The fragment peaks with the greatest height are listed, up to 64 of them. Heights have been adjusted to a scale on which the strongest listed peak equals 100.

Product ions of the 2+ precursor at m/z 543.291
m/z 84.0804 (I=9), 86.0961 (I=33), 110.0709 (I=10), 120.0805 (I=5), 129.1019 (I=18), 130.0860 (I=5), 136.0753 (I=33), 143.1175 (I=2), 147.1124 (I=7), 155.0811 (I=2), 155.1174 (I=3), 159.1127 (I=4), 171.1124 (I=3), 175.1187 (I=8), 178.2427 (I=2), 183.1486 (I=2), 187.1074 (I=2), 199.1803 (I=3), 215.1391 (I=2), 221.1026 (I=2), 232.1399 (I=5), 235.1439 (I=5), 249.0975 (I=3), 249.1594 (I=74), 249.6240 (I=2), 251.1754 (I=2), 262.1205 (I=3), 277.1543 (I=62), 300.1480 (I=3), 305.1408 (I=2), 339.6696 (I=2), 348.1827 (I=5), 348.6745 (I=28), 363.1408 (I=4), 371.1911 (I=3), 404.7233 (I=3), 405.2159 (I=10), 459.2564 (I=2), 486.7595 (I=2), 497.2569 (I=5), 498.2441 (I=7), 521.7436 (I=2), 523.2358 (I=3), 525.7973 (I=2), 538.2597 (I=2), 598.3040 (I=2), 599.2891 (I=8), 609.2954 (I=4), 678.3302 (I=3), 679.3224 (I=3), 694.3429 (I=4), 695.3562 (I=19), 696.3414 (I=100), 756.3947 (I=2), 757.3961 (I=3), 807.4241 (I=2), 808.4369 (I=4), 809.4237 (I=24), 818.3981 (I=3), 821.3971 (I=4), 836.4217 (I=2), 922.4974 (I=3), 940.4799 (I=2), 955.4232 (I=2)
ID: YIIPTHQ(deam)GR 98%
Modified residues: deamidation on Q7
Theoretical neutral mass: 1084.5665 Da
Matched intensity: 70%
Backbone bonds with an ion: 6 of 8
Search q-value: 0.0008
Marked peaks:
immonium L/I	86.0961
immonium H	110.0709
immonium Y	136.0753
y1	175.1187
y2	232.1399
a2	249.1594
y4++	249.6240
b2	277.1543
y5++	300.1480
y6-H2O++	339.6696
y6++	348.6745
y7++	405.2159
y4	498.2441
y5	599.2891
y6-H2O	678.3302
y6	696.3414
y7	809.4237
b7-H2O	836.4217

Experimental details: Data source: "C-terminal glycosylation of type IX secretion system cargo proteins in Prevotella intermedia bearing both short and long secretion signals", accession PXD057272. The biological source of the sample is Prevotella intermedia ATCC 25611 = DSM 20706. Experimental condition: strain: ATCC 25611; medium: brain-heart infusion and tryptic soy broth with hemin, vitamin K and cysteine; time: 24 h growth. Digestion enzyme: trypsin. These spectra were measured on Orbitrap Fusion Lumos.